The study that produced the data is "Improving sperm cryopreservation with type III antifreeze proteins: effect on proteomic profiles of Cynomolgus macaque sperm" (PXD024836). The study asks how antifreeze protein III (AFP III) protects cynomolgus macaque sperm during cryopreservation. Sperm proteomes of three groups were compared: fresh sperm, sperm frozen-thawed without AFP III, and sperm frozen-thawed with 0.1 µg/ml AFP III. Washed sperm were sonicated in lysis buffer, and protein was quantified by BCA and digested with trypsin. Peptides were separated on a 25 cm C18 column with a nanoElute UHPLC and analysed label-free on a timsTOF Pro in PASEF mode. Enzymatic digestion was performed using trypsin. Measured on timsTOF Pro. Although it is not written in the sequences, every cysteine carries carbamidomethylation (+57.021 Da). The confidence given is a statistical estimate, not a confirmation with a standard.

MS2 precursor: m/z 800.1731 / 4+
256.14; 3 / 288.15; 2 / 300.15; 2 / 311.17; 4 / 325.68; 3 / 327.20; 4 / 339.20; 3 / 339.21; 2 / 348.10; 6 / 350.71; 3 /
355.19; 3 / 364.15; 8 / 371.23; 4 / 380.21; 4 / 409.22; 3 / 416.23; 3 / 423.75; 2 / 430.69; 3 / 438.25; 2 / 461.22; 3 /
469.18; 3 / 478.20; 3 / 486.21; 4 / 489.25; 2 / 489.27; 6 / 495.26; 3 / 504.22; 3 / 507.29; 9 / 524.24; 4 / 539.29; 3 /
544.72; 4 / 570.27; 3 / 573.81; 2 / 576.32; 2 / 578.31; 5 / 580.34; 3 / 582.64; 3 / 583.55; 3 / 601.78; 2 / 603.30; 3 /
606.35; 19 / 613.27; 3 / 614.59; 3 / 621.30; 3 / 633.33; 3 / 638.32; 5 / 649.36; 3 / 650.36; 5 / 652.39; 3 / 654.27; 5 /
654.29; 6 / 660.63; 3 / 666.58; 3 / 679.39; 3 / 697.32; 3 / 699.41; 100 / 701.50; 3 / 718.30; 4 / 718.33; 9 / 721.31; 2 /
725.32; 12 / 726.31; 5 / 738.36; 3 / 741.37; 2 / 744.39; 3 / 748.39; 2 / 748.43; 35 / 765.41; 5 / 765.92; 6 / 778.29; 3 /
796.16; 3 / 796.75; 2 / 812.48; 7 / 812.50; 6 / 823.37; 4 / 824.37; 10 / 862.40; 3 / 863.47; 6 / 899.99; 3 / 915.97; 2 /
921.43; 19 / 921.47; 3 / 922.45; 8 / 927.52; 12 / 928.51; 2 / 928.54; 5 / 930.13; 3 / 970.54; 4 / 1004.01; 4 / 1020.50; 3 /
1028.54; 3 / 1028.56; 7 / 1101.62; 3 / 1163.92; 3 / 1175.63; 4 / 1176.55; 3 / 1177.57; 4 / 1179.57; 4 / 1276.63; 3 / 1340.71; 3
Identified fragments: 489.27 y4+ | 699.41 y6+ +PI | 812.50 y7+ +I | 927.52 y8+ +D | 1028.56 y9+ +T | 1175.63 y10+ +F | 765.41 y14++ | 863.47 y16++ +PV | 311.17 b4+ | 649.36 b8+ | 748.43 b9+ +V | 339.20 internal PAAV | 507.29 internal PAPAAV | 603.30 internal PTGVFT | 765.92 y14++ iso1
Best hit: AAPAPAAVVPPTGPGM(ox)APVPTGVFTDIPISNIR (high)
Modifications: oxidation on M16
Chemical formula: C145H233N37O42S
Mass error: -10.0 ppm
Backbone bonds with an ion: 11 of 32
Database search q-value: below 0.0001
Observed mass: 3196.663 Da
Residues whose order the peaks leave open: A1-A4, P5-V8, P10-A17, P18-V19, P20-V23, P28-I29, S30-R33